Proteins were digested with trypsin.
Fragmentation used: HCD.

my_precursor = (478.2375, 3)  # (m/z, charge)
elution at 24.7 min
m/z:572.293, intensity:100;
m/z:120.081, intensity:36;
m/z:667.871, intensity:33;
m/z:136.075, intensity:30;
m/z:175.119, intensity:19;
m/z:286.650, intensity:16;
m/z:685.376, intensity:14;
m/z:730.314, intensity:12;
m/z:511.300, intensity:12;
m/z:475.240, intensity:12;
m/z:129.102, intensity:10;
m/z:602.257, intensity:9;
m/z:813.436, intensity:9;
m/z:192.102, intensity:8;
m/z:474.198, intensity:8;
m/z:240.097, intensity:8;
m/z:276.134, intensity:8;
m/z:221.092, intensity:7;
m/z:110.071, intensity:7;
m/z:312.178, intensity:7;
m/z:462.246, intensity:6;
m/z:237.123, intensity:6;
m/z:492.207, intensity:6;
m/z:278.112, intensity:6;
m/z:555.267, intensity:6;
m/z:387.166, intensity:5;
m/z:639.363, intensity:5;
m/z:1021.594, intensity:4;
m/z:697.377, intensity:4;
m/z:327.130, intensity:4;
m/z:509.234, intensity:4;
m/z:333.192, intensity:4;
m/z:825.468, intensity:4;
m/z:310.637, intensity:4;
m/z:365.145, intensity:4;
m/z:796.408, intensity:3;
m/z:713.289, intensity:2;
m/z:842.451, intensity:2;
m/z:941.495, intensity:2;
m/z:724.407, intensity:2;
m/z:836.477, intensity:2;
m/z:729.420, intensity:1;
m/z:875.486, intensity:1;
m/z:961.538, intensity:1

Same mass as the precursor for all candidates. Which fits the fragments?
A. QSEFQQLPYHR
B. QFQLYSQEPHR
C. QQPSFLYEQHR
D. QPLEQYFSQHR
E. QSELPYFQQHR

Candidate A. How many b and y ions match? 9 for A, 3 for B, 2 for C, 2 for D and 3 for E.

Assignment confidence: 0.99
Fragment annotation:
y1	175.119
y2	312.178
y3	475.240
y4	572.293
y4(2+)	286.650
y5	685.376
y6	813.436
y7	941.495
b4	492.207
y4-17	555.267
y6-17	796.408
b3-18	327.130
b4-18	474.198
b5-18	602.257
b6-18	730.314
int(FQ)	276.134
immonium H	110.071
immonium F	120.081
immonium Y	136.075